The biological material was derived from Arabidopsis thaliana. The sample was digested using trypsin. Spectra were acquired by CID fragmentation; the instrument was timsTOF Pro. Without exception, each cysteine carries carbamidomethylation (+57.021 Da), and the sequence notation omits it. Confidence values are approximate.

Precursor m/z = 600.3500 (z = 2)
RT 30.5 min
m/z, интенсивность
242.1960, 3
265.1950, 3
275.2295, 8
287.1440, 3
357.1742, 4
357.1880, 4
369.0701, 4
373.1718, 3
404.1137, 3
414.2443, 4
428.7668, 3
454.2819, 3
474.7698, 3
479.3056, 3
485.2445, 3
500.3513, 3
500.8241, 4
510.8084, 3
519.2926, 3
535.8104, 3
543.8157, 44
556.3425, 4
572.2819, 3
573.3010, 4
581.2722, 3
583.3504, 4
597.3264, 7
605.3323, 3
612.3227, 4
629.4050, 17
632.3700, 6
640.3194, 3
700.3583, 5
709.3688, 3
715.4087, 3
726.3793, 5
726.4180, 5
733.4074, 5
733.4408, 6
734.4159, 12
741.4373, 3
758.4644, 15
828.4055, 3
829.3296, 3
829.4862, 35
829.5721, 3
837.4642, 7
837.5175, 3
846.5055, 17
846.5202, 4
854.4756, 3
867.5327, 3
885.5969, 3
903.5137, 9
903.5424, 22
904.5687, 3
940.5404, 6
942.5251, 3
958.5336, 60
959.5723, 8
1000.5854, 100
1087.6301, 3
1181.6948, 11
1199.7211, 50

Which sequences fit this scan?
LKEAEELLVR
Match confidence: 0.99

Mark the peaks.
y9++ 543.8157, y5+ 629.4050, b6+ 700.3583, y7+ 829.4862, y8+ 958.5336